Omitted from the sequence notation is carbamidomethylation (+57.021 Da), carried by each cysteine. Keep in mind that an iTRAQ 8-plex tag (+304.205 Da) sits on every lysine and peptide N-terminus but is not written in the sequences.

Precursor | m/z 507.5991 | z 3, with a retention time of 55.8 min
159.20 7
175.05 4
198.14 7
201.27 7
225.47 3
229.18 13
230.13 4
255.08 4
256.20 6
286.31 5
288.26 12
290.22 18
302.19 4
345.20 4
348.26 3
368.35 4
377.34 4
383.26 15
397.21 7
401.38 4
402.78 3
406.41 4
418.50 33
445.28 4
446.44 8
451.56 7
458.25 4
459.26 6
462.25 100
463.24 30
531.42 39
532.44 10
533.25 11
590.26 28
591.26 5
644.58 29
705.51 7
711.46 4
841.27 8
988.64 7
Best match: LLIDGDGAGDDR
Chance of being right: 99%
Modifications: only the fixed ones
Formula: C56[13C]7H105N18[15N]O24
Calculated mass: 1519.7785 Da
Mass error: -2.0 ppm
Explained intensity: 66%
Source protein: THO complex subunit 7 (Thoc7, A0A8I6ABD9)
Position in protein: 73-84
Measured neutral mass: 1519.775 Da
Order not fixed by the main ion series: D4-D6, G9-D10
Peak labels: y4 462.25, b2 531.42, b1 418.50, y4 iso1 463.24, b3 644.58, y6 590.26, y2 290.22, y5 533.25, b2 iso1 532.44, b7 988.64, y6 iso1 591.26, y1 175.05, y4-NH3 445.28

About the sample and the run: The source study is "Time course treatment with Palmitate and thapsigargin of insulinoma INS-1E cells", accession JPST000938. This one is from Rattus rattus. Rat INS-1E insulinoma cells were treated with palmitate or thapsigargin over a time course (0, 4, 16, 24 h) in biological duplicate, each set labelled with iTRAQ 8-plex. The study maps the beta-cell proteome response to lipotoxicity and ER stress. Peptides were generated by digestion with trypsin. How were the spectra acquired? On LTQ Orbitrap Velos, using CID. MS2 resolution: low (0.5 m/z tolerance).